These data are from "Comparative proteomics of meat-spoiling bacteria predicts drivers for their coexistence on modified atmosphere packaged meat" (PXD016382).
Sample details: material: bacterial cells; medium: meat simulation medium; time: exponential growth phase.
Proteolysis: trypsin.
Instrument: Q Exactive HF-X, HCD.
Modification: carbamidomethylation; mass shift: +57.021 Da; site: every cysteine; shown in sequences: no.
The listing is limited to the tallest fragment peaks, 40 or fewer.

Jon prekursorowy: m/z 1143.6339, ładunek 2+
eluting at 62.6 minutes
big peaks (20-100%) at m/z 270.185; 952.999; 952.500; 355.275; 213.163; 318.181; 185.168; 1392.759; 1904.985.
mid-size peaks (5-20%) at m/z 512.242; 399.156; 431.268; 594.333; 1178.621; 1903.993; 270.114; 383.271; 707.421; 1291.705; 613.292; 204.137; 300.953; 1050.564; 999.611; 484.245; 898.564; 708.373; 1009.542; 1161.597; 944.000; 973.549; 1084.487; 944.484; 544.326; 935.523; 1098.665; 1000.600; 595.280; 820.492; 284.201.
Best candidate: VIGLPGDEITIQDDILYINGK (confidence 99%)
Monoisotopic mass: 2285.2155 Da | Precursor mass error: +16.5 ppm | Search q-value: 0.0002 | Source protein: Signal peptidase I (lepB, A0AAW9JVG0) | Taxon: Carnobacterium maltaromaticum | Neutral mass: 2285.253 Da | Order not shown by the fragments: V1-I2, P5-I9, D14-I15, G20-K21
Peak assignments: 185.168 is a2+, 204.137 is y2+, 213.163 is b2+, 270.114 is int. PGD, 270.185 is b3+, 284.201 is int. IGL, 318.181 is y3+, 355.275 is a4+, 383.271 is b4+, 399.156 is int. PGDE, 431.268 is y4+, 512.242 is int. PGDEI, 594.333 is y5+, 613.292 is int. PGDEIT, 707.421 is y6+, 935.523 is y8+, 952.500 is y17++, 952.999 is y17++ isotope, 1050.564 is y9+, 1161.597 is y10-NH3+, 1178.621 is y10+, 1291.705 is y11+, 1392.759 is y12+, 1903.993 is y17+, 1904.985 is y17+ isotope